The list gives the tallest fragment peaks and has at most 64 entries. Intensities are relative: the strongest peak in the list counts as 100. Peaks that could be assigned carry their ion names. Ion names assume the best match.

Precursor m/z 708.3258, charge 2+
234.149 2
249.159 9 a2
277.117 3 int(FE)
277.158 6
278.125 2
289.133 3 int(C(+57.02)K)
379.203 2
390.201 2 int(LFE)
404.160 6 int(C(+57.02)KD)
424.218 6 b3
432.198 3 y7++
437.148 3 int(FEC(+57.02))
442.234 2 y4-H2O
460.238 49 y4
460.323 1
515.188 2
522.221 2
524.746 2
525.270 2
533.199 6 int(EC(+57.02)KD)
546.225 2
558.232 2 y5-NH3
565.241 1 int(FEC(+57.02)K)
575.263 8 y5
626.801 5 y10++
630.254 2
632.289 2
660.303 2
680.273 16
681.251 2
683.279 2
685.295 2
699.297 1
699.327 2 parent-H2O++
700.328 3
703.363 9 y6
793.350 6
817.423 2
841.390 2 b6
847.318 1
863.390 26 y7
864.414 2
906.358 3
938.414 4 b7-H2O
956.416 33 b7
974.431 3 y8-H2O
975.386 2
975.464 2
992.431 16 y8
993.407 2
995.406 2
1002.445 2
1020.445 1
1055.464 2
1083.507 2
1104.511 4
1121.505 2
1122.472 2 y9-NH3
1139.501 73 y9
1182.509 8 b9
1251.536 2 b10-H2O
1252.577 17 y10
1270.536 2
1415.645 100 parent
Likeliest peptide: YLFEC(+57.02)KDPESK (0.99)
Chemical formula: C63H94N14O21S | Calculated monoisotopic mass: 1414.6439 Da | Mass error: -4.8 ppm | Backbone bonds with an ion: 8 of 10 | Source protein: Metal-binding protein ZinT (zinT, P76344) | Location: 147-157

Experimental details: The study covers Saccharomyces cerevisiae and Escherichia coli str. K-12 substr. W3110. Recorded for this sample: extract: newly synthesised protein eluate (amino acid-blocked streptavidin beads). The protease here was trypsin. The instrument used was Bruker Daltonics timsTOF series.